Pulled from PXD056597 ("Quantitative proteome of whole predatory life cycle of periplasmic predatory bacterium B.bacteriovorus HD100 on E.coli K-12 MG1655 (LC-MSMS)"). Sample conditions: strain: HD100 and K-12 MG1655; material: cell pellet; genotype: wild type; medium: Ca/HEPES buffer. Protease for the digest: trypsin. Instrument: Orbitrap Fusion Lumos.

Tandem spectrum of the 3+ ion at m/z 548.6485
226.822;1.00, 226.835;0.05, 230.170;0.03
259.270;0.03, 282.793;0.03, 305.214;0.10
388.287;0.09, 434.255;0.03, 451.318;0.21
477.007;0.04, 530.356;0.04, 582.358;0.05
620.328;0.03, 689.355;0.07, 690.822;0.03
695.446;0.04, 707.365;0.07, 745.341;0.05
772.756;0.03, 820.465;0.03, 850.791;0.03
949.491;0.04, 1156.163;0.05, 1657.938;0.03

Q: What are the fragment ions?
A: 451.318 [y1] | 305.214 [cleaved tag] | 707.365 [b3] | 689.355 [b3-H2O] | 582.358 [y2] | 949.491 [b5] | 695.446 [y3] | 434.255 [b1] | 620.328 [b2]

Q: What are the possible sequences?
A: (tmtpro)-EWSIELMK(tmtpro)
Match probability: 0.99
Also possible: -

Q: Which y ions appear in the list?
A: y1, y2 and y3.

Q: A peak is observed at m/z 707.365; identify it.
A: The signal at m/z 707.365 corresponds to b3, namely the first 3 residues (EWS), charge 1+.